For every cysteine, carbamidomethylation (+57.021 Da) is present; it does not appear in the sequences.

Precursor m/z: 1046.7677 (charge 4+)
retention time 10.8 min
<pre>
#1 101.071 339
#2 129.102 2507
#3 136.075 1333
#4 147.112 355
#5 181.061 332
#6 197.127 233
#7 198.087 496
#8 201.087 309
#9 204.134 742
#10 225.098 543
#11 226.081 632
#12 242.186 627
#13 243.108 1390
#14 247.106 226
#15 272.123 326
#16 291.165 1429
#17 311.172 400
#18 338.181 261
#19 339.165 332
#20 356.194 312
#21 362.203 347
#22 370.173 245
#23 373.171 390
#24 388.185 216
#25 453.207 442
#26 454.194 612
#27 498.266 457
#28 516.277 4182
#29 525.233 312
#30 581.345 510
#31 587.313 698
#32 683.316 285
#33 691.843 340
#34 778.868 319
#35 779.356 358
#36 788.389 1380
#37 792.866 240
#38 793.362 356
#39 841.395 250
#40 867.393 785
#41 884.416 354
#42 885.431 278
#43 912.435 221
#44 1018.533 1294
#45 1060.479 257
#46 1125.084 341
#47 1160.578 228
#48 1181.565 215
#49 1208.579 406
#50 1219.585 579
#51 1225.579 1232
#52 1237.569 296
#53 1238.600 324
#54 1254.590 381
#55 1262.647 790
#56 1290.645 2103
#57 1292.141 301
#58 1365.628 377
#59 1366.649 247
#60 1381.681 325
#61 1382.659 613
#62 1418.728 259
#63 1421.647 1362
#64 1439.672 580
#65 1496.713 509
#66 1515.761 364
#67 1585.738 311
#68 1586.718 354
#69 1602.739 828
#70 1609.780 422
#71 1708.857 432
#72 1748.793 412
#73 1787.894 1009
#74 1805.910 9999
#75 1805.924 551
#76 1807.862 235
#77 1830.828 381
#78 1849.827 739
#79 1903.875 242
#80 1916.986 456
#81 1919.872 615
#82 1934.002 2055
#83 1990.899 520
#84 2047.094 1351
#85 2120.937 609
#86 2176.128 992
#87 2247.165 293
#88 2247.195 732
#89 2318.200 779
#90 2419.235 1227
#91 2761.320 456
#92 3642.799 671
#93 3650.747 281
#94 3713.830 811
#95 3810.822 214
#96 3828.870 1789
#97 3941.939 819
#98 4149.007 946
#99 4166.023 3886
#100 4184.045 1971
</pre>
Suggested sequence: QNIDAGERPCLQGYYTAAELKPVLDRPPQDSNAPGASGK (prob. 0.99)
Molecular formula: C179H283N53O61S; Theoretical neutral mass: 4183.0393 Da; Intensity explained: 75%; Neutral mass: 4183.042 Da; Stretches of unproven order: Q1-N2, G6-R8, P9-L11, P27-D30, S31-N32, P34-G35
Marked peaks:
147.112  y(1)
204.134  y(2)
291.165  y(3)
362.203  y(4)
516.277  y(6)
587.313  y(7)
788.389  y(9)
1225.579  y(13)
1381.681  y(14)
1496.713  y(15)
1609.780  y(16)
1708.857  y(17)
1805.910  y(18)
1934.002  y(19)
2047.094  y(20)
2176.128  y(21)
2247.165  y(22)
2318.200  y(23)
2419.235  y(24)
3642.799  y(34)
3713.830  y(35)
3828.870  y(36)
3941.939  y(37)
243.108  b(2)
356.194  b(3)
884.416  b(8)
1254.590  b(11)
1382.659  b(12)
1439.672  b(13)
1602.739  b(14)
1238.600  b(22)++
129.102  y(1)-H2O
498.266  y(6)-H2O
1787.894  y(18)-H2O
1916.986  y(19)-NH3
3810.822  y(36)-H2O
225.098  b(2)-H2O
226.081  b(2)-NH3
338.181  b(3)-H2O
339.165  b(3)-NH3
453.207  b(4)-H2O
454.194  b(4)-NH3
525.233  b(5)-NH3
867.393  b(8)-NH3
1237.569  b(11)-NH3
1365.628  b(12)-NH3
683.316  b(12)-NH3++
1421.647  b(13)-H2O
792.866  b(14)-H2O++
793.362  b(14)-NH3++
1849.827  b(16)-NH3
1919.872  b(17)-H2O
1990.899  b(18)-H2O
2120.937  b(19)-NH3
1060.479  b(19)-H2O++
1181.565  b(21)-NH3++
3650.747  b(33)-H2O
101.071  a(1)
4184.045  parent
197.127  internal PV
201.087  internal AE
242.186  internal LK
272.123  internal AAE
370.173  internal SNAP
373.171  internal TAAE
136.075  imm Y

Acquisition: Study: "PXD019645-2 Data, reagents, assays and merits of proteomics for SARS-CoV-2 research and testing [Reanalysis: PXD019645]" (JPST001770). Digestion of the proteins employed trypsin. The experiment used Orbitrap Fusion Lumos as its mass spectrometer.